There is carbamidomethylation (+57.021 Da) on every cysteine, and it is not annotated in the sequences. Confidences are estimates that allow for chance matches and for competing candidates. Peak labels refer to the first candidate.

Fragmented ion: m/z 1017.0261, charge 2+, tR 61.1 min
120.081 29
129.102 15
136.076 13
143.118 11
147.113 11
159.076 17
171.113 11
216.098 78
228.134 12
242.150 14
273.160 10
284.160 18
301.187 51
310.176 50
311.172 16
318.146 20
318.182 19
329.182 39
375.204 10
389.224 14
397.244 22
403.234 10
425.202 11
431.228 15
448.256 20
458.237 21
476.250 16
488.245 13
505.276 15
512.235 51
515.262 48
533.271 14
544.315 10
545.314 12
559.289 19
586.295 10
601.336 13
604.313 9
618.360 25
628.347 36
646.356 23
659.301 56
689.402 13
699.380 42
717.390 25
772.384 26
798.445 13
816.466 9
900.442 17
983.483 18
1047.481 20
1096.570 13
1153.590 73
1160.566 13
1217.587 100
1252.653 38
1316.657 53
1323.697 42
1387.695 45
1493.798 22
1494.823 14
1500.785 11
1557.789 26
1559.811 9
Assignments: imm F = 120.081, y(1)-H2O = 129.102, imm Y = 136.076, internal-GL-CO = 143.118, y(1) = 147.113, b(2) = 159.076, internal-GL = 171.113, b(3) = 216.098, internal-GGL = 228.134, internal-QL = 242.150, a(4) = 301.187, y(2) = 310.176, b(4)-H2O = 311.172, internal-GLM(ox) = 318.146, internal-GLF = 318.182, b(4) = 329.182, internal-GGLF = 375.204, y(3) = 425.202, a(5) = 448.256, b(5)-H2O = 458.237, b(5) = 476.250, a(6) = 505.276, y(4) = 512.235, b(6)-H2O = 515.262, b(6) = 533.271, a(7) = 618.360, b(7)-H2O = 628.347, b(7) = 646.356, y(5) = 659.301, a(8) = 689.402, b(8)-H2O = 699.380, b(8) = 717.390, y(6) = 772.384, b(9)-H2O = 798.445, b(9) = 816.466, y(7) = 900.442, y(8)-CH4SO = 983.483, y(8) = 1047.481, y(9)-CH4SO = 1096.570, y(10)-CH4SO = 1153.590, y(9) = 1160.566, y(10) = 1217.587, y(11)-CH4SO = 1252.653, y(11) = 1316.657, y(12)-CH4SO = 1323.697, y(12) = 1387.695, y(14)-CH4SO = 1493.798, y(13) = 1500.785, y(14) = 1557.789
ID: TGGLFGLAVGLM(ox)QLFSDYK
Confidence: 0.99
Explained intensity: 87%; Source protein: Geranylgeranyl pyrophosphate synthase (GGPS1, O95749); Measured neutral mass: 2032.038 Da

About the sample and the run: The material is from Homo sapiens. Digest: trypsin. Fragmentation used: HCD.